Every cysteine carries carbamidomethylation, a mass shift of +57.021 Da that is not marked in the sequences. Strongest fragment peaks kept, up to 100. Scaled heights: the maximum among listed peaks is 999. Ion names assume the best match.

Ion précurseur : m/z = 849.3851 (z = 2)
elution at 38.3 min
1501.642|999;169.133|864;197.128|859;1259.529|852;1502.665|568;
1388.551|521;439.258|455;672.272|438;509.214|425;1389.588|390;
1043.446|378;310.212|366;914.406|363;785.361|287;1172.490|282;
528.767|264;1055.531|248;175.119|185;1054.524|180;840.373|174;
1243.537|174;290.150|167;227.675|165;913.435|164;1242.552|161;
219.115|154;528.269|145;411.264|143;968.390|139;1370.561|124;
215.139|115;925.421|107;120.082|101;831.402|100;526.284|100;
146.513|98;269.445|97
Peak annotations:
ion	m/z
y1 +R	175.119
y4 +SSC	509.214
y5 +Y	672.272
y6 +L	785.361
y7 +E	914.406
y8 +E	1043.446
y9 +E	1172.490
y10 +S	1259.529
y11 +E	1388.551
y12 +L	1501.642
b2 +PV	197.128
b3 +L	310.212
b4 +E	439.258
b5 +S	526.284
y11-18	1370.561
a2	169.133
parent-18(2+)	840.373
Peptide: PVLESEEELYSSCR (0.99)
Mods: only the fixed ones
Calculated monoisotopic mass: 1696.7614 Da
Error: -3.4 ppm
Share of listed intensity explained: 68%
Protein match: 1-phosphatidylinositol 4,5-bisphosphate phosphodiesterase gamma-2 (PLCG2, P16885)
Residues whose order the peaks leave open: P1-V2, S11-C13

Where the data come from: Species sampled: Homo sapiens. Proteomic analysis of colon biopsy tissue from ulcerative colitis patients, comparing responders and non-responders to infliximab, and severe versus mild disease without infliximab history. The aim is to identify candidate drug targets and predictors of non-response to infliximab. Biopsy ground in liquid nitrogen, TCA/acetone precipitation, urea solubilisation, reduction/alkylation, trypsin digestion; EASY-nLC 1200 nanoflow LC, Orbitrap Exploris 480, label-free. Sample conditions: material: colon biopsy tissue; clinical group: severe ulcerative colitis; treatment: none (no infliximab history). The protein sample was treated with trypsin for digestion. The fragmentation method was HCD, and the measurements were made on Orbitrap Exploris 480.